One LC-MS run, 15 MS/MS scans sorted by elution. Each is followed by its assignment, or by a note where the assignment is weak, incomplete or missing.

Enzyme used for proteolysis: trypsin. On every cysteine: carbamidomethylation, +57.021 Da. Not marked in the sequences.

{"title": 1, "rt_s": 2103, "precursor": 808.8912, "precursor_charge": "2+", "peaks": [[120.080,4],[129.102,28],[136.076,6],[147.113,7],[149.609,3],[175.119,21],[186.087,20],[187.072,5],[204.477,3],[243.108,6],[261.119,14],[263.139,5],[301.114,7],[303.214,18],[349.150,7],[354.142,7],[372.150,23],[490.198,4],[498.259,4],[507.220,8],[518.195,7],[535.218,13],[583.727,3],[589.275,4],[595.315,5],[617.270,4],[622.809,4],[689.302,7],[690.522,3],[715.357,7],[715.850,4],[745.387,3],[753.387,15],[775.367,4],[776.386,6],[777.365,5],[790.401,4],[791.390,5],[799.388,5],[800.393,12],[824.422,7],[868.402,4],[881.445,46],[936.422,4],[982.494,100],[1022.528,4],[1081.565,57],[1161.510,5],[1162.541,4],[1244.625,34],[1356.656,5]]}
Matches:
1. ADGQYVTGASAYEKR via the M+1 peak [99%]
Matched intensity: 72%
Assignments:
y1 +R	175.119
y2 +K	303.214
y4 +YE	595.315
y6 +SA	753.387
y7 +A	824.422
y8 +G	881.445
y9 +T	982.494
y10 +V	1081.565
y11 +Y	1244.625
y11++	622.809
y13++ +GQ	715.357
b2 +AD	187.072
b4 +GQ	372.150
b5 +Y	535.218
b4-H2O	354.142
b5-NH3	518.195
a5	507.220
parent-H2O++	799.388
int. GQ	186.087
int. YV	263.139
int. DGQ	301.114
int. GQY	349.150
Y immonium	136.076

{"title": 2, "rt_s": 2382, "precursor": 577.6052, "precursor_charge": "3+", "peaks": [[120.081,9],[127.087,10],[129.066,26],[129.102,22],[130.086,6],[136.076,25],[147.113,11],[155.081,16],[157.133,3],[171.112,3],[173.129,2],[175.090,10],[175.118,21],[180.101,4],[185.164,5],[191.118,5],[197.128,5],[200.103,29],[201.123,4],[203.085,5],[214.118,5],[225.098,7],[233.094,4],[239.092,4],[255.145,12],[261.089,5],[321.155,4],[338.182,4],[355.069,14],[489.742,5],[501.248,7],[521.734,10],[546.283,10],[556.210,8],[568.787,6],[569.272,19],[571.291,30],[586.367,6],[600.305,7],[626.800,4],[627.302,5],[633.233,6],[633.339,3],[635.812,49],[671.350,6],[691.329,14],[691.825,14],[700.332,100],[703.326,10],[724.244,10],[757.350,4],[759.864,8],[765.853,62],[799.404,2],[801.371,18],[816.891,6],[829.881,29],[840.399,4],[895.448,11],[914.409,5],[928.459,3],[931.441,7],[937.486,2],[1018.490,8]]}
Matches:
1. AGAMEEGREQAVYYR via the M+1 peak [99%]
Matched intensity: 61%
Assignments:
y1 +R	175.118
y2 +Y	338.182
y3 +Y	501.248
y5 +AV	671.350
y6 +Q	799.404
y7 +E	928.459
y9++ +GR	571.291
y10++ +E	635.812
y11++ +E	700.332
y12++ +M	765.853
y13++ +A	801.371
y14++ +G	829.881
b2 +AG	129.066
b3 +A	200.103
y2-NH3	321.155
y10-H2O++	626.800
y10-NH3++	627.302
y11-H2O++	691.329
y11-NH3++	691.825
int. AV	171.112
int. AM-CO	175.090
int. AM	203.085
int. ME-CO	233.094
int. ME	261.089
Y immonium	136.076

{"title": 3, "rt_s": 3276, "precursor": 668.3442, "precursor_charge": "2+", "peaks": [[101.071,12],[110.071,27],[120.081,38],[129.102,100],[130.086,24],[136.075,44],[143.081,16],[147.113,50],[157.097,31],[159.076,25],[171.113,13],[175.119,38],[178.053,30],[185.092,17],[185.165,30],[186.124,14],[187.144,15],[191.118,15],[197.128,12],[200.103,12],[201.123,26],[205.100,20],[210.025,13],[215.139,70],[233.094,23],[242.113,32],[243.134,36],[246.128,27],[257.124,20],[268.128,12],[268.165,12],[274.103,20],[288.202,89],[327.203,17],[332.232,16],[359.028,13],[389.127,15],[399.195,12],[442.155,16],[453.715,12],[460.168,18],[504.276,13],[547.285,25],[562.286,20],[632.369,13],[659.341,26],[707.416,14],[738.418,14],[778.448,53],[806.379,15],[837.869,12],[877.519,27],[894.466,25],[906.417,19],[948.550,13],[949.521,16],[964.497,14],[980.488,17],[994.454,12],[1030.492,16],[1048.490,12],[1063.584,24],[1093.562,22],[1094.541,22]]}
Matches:
1. SPGIYYAIAHDK via the M+1 peak [40%]
2. EIAQDFKTDLR [15%]
Assignments, taking the likeliest candidate:
y1 +K	147.113
y3 +HD	399.195
y8	980.488
y9 +I	1093.562
y9++	547.285
b2 +SP	185.092
b3 +G	242.113
y1-H2O	129.102
y1-NH3	130.086
a2	157.097
H immonium	110.071
Y immonium	136.075

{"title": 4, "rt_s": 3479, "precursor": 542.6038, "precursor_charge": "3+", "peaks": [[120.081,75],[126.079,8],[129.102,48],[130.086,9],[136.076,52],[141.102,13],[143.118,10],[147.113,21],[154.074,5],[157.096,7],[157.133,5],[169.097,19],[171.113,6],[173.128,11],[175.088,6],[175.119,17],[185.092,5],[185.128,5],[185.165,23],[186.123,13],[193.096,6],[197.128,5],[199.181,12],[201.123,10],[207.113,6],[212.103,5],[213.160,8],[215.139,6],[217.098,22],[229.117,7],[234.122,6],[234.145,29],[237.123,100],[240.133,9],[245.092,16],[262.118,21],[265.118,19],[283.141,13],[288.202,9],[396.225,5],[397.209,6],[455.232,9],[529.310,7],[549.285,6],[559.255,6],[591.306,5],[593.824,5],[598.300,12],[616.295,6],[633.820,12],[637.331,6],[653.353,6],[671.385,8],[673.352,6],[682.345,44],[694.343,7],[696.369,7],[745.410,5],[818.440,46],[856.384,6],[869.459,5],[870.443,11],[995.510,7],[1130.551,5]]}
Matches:
1. FNPAAEGNKFSLDSK via the M+1 peak [99%]
Matched intensity: 37%
Assignments:
y1 +K	147.113
y2 +S	234.145
y3++ +D	175.088
y5 +SL	549.285
y9	995.510
y11++ +AE	598.300
y12++ +A	633.820
y13++ +P	682.345
y13+++	455.232
b2 +FN	262.118
y1-H2O	129.102
y1-NH3	130.086
b2-NH3	245.092
a2	234.122
int. PAA	240.133
int. NPA	283.141
F immonium	120.081

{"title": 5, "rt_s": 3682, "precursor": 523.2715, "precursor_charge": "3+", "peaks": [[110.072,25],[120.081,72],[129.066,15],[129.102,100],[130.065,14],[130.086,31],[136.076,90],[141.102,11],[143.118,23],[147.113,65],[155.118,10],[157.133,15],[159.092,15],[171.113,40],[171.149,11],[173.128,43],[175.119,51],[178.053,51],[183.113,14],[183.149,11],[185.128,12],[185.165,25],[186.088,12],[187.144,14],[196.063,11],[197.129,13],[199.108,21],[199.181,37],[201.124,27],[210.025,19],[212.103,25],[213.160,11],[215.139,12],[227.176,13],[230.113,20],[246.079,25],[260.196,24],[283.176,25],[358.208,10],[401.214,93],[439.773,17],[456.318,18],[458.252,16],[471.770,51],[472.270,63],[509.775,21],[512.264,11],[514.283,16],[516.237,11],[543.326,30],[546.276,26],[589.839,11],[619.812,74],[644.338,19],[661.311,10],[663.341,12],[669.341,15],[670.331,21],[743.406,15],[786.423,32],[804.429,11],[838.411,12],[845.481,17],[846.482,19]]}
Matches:
1. GATVFGYQVKDPER via the M+1 peak [99%]
Matched intensity: 31%
Assignments:
y1 +R	175.119
y3 +PE	401.214
y4 +D	516.237
y5 +K	644.338
y6 +V	743.406
y9++ +GYQ	546.276
y10++ +F	619.812
y11++ +V	669.341
b2 +GA	129.066
b3 +T	230.113
b3-H2O	212.103
F immonium	120.081
Y immonium	136.076

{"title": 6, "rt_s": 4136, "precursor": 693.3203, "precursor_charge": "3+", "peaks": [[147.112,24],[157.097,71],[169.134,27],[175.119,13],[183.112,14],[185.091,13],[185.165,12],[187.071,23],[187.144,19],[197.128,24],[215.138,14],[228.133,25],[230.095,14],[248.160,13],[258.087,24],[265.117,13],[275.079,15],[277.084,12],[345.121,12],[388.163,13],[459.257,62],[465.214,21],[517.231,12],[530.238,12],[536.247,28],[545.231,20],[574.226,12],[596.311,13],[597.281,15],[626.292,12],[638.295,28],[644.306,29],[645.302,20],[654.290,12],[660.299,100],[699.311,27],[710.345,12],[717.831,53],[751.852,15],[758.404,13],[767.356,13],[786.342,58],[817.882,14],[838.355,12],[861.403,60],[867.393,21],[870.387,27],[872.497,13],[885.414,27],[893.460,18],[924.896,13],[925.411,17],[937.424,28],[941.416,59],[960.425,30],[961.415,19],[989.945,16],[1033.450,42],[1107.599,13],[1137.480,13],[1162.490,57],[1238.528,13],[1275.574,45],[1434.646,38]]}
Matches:
1. GVADACNLLEYCNHPGGTK via the M+2 peak [99%]
Matched intensity: 34%
Assignments:
y1 +K	147.112
y2 +T	248.160
y5 +PGG	459.257
y6 +H	596.311
y7 +N	710.345
y8 +C	870.387
y9 +Y	1033.450
y9++	517.231
y10 +E	1162.490
y11 +L	1275.574
y11++	638.295
y13++ +NL	751.852
y15++ +AC	867.393
y16++ +D	924.896
y17++ +A	960.425
b2 +GV	157.097
b3 +A	228.133
b6 +DAC	574.226
int. CNL	388.163

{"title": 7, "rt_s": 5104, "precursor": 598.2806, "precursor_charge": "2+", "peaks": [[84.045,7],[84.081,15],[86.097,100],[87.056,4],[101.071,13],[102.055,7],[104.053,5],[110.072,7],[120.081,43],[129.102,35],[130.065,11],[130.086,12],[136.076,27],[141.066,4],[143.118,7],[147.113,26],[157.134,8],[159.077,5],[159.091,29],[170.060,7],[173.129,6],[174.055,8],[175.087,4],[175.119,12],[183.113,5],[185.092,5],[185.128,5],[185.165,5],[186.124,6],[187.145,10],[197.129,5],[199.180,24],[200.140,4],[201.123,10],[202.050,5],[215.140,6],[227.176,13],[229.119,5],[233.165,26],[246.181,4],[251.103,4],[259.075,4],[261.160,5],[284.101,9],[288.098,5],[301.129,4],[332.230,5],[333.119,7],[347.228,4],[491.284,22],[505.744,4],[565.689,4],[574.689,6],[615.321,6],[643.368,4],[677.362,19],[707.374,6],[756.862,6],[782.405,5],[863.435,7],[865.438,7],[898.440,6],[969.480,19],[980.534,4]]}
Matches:
1. W[Dioxidation]NWWGSTVK [60%]
2. WNW[Dioxidation]WGSTVK [25%]
Organism: Homo sapiens
Assignments, taking the likeliest candidate:
y1 +K	147.113
y2 +V	246.181
y3 +T	347.228
y5 +GS	491.284
y6 +W	677.362
y7 +W	863.435
b2 +W[Dioxidation]N	333.119
y1-H2O	129.102
y1-NH3	130.086
K-NH3 immonium	84.081
N immonium	87.056
W immonium	159.091

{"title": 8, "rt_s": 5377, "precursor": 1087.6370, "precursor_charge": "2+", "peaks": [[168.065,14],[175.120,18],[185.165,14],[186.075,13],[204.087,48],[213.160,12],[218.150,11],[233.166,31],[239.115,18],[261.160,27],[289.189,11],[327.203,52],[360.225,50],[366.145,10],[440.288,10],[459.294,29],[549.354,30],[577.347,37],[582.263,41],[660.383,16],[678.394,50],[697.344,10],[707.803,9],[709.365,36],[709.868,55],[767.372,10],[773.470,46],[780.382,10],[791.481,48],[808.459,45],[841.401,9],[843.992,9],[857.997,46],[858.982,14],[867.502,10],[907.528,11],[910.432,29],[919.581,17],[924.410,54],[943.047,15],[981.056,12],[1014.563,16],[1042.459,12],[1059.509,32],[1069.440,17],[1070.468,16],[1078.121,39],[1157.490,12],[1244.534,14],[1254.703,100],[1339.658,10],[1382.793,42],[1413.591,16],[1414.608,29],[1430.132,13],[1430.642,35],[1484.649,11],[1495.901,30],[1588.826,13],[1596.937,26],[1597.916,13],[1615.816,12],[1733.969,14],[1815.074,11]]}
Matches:
1. VINIHTIKPLDEELVVAAAK via the M+1 peak [99%]
Matched intensity: 56%
Assignments:
y2 +AK	218.150
y3 +A	289.189
y4 +A	360.225
y5 +V	459.294
y12	1254.703
y13 +K	1382.793
y14 +I	1495.901
y15 +T	1596.937
y16 +H	1733.969
y16++	867.502
y18++ +NI	981.056
b2 +VI	213.160
b3 +N	327.203
b4 +I	440.288
b5 +H	577.347
b6 +T	678.394
b7 +I	791.481
b8 +K	919.581
b14++	808.459
b15++ +V	857.997
b16++ +V	907.528
b17++ +A	943.047
y16-NH3++	858.982
b6-H2O	660.383
b7-H2O	773.470
b14-H2O	1597.916
a2	185.165
a5	549.354
parent-H2O++	1078.121
int. HT	239.115
int. PLDEEL	697.344

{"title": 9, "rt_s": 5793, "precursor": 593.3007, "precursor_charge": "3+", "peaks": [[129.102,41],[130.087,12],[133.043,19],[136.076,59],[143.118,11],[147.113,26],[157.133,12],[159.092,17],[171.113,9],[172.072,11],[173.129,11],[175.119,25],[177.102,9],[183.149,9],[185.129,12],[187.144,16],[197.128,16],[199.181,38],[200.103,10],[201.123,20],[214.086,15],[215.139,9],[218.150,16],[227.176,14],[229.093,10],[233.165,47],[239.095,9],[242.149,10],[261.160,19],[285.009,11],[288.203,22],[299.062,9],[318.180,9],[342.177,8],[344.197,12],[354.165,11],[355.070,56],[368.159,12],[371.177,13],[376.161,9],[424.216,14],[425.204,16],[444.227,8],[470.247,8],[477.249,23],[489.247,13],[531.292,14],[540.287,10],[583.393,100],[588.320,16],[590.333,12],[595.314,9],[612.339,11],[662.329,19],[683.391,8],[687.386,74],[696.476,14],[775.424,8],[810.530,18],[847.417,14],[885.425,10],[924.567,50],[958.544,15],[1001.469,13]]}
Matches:
1. QLEALGFGNCPICVAK via the M+1 peak [98%]
Matched intensity: 32%
Assignments:
y1 +K	147.113
y2 +A	218.150
y4 +CV	477.249
y5 +I	590.333
y6 +P	687.386
y6++	344.197
y7 +C	847.417
y7++	424.216
b2 +QL	242.149
b6	612.339
y1-H2O	129.102
y1-NH3	130.087
y2-NH3	201.123
b3-NH3	354.165
b4-NH3	425.204
b6-NH3	595.314
int. LGF	318.180
int. CPI	371.177
int. GFGN	376.161
int. ICVA	444.227
int. PICV	470.247
C(cam) immonium	133.043

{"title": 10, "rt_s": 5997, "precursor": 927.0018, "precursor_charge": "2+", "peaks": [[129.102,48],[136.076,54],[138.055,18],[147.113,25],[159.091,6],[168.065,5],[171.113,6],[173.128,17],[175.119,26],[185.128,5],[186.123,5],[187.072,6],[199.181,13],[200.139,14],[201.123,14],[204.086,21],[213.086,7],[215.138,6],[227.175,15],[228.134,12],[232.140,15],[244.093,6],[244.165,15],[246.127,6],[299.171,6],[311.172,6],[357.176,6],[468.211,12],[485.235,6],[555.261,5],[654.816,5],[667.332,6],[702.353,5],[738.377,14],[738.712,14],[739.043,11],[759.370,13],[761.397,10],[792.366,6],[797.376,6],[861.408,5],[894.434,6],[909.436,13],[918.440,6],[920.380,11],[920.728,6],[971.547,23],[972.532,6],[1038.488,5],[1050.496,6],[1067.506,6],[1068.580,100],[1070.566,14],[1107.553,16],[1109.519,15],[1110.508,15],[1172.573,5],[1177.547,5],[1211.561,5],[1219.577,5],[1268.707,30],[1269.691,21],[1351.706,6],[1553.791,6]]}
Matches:
1. QVADAVSIPVIGAGGVADGR via the M+1 peak [90%]
Matched intensity: 26%
Assignments:
y1 +R	175.119
y2 +G	232.140
y8	702.353
y9 +G	759.370
y12 +PVI	1068.580
b2 +QV	228.134
b3 +A	299.171
b5 +DA	485.235
b5-NH3	468.211
a2	200.139
int. ADG	244.093
int. VADA	357.176

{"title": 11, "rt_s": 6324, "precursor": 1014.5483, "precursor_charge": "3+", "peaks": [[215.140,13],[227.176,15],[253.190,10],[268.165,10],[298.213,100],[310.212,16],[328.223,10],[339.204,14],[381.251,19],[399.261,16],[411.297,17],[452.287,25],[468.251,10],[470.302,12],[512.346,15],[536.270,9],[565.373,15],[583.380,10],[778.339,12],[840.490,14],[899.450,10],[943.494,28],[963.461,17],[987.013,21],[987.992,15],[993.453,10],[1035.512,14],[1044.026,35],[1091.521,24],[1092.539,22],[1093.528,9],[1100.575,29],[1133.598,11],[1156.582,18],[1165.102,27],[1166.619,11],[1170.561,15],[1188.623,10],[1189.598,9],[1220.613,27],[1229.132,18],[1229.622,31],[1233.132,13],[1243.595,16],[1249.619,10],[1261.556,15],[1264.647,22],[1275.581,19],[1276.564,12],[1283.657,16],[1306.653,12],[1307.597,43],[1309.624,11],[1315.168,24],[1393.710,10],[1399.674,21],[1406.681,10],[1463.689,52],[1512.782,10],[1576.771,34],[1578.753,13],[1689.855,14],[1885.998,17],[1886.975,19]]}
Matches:
1. AILLTAQELNSPVILGVSEGAGKYM[Oxidation]TGYK via the M+2 peak [99%]
Matched intensity: 65%
Assignments:
y4	468.251
y6 +YM[Oxidation]	778.339
y8 +GK	963.461
y10 +GA	1091.521
y12 +SE	1307.597
y13 +V	1406.681
y14 +G	1463.689
y15 +L	1576.771
y16 +I	1689.855
y18 +PV	1885.998
y18++	943.494
y19++ +S	987.013
y20++ +N	1044.026
y21++ +L	1100.575
y22++ +E	1165.102
y23++ +Q	1229.132
y24++ +A	1264.647
y25++ +T	1315.168
b3 +AIL	298.213
b4 +L	411.297
b5 +T	512.346
b6 +A	583.380
b8 +QE	840.490
y12-CH4SO	1243.595
y15-CH4SO	1512.782
y20-NH3++	1035.512
y22-NH3++	1156.582
y23-NH3++	1220.613
y25-NH3++	1306.653
b6-H2O	565.373
int. LT	215.140
int. IL	227.176
int. PVI	310.212
int. LLT	328.223
int. LLTA	399.261

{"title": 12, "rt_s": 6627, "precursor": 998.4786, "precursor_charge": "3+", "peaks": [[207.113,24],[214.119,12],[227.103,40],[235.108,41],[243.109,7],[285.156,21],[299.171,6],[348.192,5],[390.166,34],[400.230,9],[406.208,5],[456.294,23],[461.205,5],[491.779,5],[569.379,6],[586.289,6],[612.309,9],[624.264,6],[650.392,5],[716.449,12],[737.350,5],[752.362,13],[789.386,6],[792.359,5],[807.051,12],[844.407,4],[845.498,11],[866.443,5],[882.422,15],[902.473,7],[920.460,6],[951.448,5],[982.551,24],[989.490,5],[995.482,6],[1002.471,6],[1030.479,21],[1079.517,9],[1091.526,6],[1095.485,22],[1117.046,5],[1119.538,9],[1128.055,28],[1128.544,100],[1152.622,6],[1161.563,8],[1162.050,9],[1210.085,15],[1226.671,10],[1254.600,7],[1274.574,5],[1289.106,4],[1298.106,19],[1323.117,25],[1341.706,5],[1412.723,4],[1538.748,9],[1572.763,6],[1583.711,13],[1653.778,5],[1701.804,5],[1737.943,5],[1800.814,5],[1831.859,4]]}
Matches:
1. AYIPEYPVGDAEDCADMIHEFLPIAR via the M+1 peak [90%]
Matched intensity: 54%
Assignments:
y4	456.294
y5 +L	569.379
y6 +F	716.449
y7 +E	845.498
y8 +H	982.551
y8++	491.779
y10 +MI	1226.671
y11 +D	1341.706
y12 +A	1412.723
y13 +C	1572.763
y14++ +D	844.407
y18++	1030.479
y20++ +PV	1128.544
y22++ +EY	1274.574
y23++ +P	1323.117
b2 +AY	235.108
b3 +I	348.192
b6 +PEY	737.350
y20-H2O++	1119.538
a2	207.113
int. PE	227.103
int. PEY	390.166
int. PEYPV	586.289

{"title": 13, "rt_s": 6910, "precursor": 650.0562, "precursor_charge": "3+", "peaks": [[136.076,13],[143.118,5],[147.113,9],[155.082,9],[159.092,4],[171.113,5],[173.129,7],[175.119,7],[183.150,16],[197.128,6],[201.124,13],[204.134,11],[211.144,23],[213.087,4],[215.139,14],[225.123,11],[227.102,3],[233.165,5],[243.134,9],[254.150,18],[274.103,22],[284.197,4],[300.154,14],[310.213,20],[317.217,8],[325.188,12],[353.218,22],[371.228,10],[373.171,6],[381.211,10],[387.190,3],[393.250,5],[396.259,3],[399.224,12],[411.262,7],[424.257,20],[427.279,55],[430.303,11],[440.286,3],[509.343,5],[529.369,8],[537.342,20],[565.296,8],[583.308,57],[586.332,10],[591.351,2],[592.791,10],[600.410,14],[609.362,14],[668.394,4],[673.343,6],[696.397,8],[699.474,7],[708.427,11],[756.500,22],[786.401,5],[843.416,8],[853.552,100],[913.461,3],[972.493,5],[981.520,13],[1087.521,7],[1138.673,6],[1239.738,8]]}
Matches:
1. ELGVPLVTGDIPGVAVILGK via the M+1 peak [99%]
Matched intensity: 82%
Assignments:
y1 +K	147.113
y2 +G	204.134
y3 +L	317.217
y4 +I	430.303
y5 +V	529.369
y6 +A	600.410
y7 +V	699.474
y8 +G	756.500
y9 +P	853.552
y9++	427.279
y12 +GDI	1138.673
y13 +T	1239.738
b2 +EL	243.134
b3 +G	300.154
b4 +V	399.224
b6 +PL	609.362
b7 +V	708.427
b10 +TGD	981.520
b2-H2O	225.123
b4-H2O	381.211
b6-H2O	591.351
a2	215.139
a4	371.228
int. LG-CO	143.118
int. PG	155.082
int. LG	171.113
int. VT-CO	173.129
int. PL-CO	183.150
int. VP	197.128
int. VT	201.124
int. PL	211.144
int. GVP	254.150
int. TGD	274.103
int. AVI	284.197
int. VPL	310.213
int. PGVA	325.188
int. VTGD	373.171
int. TGDI	387.190
int. PLVT	411.262
int. PGVAV	424.257
int. PGVAVI	537.342
int. PLVTGD	583.308

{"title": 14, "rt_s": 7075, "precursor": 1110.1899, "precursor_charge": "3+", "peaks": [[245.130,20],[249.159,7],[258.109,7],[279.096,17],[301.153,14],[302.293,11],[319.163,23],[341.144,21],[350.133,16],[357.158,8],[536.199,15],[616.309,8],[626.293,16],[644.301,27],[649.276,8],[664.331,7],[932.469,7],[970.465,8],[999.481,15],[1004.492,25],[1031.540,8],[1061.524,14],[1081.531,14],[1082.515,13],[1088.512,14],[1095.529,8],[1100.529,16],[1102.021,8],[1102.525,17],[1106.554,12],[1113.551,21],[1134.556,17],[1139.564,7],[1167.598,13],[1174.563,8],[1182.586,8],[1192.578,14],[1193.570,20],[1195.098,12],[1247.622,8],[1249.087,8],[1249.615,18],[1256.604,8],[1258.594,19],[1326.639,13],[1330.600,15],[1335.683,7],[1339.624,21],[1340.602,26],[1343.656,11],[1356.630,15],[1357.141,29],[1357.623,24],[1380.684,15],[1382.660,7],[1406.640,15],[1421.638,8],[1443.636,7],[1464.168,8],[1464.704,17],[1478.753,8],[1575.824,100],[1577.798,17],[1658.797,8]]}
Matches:
1. YDAADIYECPVCIVESEIHM[Oxidation]VQALEDIK via the M+2 peak [55%]
Assignments:
y19++	1113.551
y20++ +C	1193.570
y22++ +YE	1339.624
b2 +YD	279.096
b3 +A	350.133
b5 +AD	536.199
b6 +I	649.276
y10-NH3	1182.586
y21-H2O++	1249.087

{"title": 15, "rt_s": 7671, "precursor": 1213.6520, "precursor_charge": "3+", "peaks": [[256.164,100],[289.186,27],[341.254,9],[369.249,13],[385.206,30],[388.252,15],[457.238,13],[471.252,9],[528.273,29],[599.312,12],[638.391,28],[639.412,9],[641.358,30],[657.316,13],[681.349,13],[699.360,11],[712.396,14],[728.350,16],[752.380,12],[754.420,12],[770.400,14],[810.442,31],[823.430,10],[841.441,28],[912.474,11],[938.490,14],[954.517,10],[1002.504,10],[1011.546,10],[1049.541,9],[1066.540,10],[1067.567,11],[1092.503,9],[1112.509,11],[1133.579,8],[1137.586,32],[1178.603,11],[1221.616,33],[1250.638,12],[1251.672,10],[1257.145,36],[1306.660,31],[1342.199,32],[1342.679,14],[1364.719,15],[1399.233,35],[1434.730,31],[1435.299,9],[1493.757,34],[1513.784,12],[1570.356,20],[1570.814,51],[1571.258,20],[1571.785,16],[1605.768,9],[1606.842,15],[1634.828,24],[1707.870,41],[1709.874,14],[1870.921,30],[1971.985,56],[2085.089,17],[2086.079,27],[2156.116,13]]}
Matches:
1. IAALEGGSAALAVASGAAAITYTIENLAQQGDHIVAAK via the M+2 peak [99%]
Matched intensity: 62%
Assignments:
y3 +AAK	289.186
y4 +V	388.252
y6 +HI	638.391
y8 +GD	810.442
y9 +Q	938.490
y10 +Q	1066.540
y11 +A	1137.586
y13 +NL	1364.719
y14 +E	1493.757
y15 +I	1606.842
y16 +T	1707.870
y17 +Y	1870.921
y18 +T	1971.985
y19 +I	2085.089
y20 +A	2156.116
y24++	1221.616
y25++ +A	1257.145
y26++ +V	1306.660
y27++ +A	1342.199
y34++	1634.828
b3 +IAA	256.164
b4 +L	369.249
b8	699.360
b9 +A	770.400
b10 +A	841.441
b11 +L	954.517
y10-NH3	1049.541
b8-H2O	681.349
b9-H2O	752.380
b10-H2O	823.430
a4	341.254
int. AALE	385.206
y19 M+1	2086.079